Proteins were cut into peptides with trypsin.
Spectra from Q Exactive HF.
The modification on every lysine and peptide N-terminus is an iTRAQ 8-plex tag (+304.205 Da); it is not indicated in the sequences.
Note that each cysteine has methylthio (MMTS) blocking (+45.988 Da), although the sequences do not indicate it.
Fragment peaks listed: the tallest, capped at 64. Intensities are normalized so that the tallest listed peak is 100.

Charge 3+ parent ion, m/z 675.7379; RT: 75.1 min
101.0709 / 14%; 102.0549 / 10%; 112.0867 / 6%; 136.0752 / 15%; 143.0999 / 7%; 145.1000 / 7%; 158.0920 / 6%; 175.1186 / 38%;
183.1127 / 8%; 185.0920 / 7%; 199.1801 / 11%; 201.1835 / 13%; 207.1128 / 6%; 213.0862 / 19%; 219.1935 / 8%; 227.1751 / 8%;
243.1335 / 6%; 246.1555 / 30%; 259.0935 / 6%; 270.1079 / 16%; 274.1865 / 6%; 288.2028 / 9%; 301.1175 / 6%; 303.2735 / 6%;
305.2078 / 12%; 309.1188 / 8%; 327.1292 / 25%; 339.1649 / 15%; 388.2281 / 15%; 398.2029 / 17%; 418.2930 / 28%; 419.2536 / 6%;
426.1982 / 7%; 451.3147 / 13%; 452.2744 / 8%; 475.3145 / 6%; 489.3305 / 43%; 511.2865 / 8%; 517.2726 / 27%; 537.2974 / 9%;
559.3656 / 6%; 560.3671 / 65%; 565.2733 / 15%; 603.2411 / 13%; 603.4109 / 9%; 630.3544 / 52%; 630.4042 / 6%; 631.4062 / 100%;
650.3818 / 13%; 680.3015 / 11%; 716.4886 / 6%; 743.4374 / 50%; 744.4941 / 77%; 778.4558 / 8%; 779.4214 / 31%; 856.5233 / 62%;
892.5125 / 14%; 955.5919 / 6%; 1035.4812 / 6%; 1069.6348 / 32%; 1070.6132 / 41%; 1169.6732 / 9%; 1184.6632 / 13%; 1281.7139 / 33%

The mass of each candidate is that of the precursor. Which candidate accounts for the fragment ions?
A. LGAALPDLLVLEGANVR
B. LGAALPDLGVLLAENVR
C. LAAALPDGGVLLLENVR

Answer C: LAAALPDGGVLLLENVR.

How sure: high, 99%
Labelled peaks: imm. E (102.0549) | imm. R-NH3 (112.0867) | y1-NH3 (158.0920) | y1 (175.1186) | internal PD-CO (185.0920) | internal LL-CO (199.1801) | internal PD (213.0862) | internal LL (227.1751) | internal LE (243.1335) | internal PDG (270.1079) | y2 (274.1865) | internal PDGG (327.1292) | y3 (388.2281) | b1 (418.2930) | internal PDGGV (426.1982) | b2 (489.3305) | y4 (517.2726) | b3 (560.3671) | a4 (603.4109) | y5 (630.3544) | b4 (631.4062) | y6 (743.4374) | b5 (744.4941) | y7 (856.5233) | y8 (955.5919) | y10 (1069.6348) | b9 (1070.6132) | b10 (1169.6732) | y11 (1184.6632) | y12 (1281.7139)
Probable co-eluting peptide: TMLEIVNQLDGFDAR/3 at m/z 676.02, with y2 (246.1555) | b2 (537.2974) | y5 (565.2733) | b3 (650.3818) | y6 (680.3015) | b4 (779.4214) | b5 (892.5125) | y9 (1035.4812)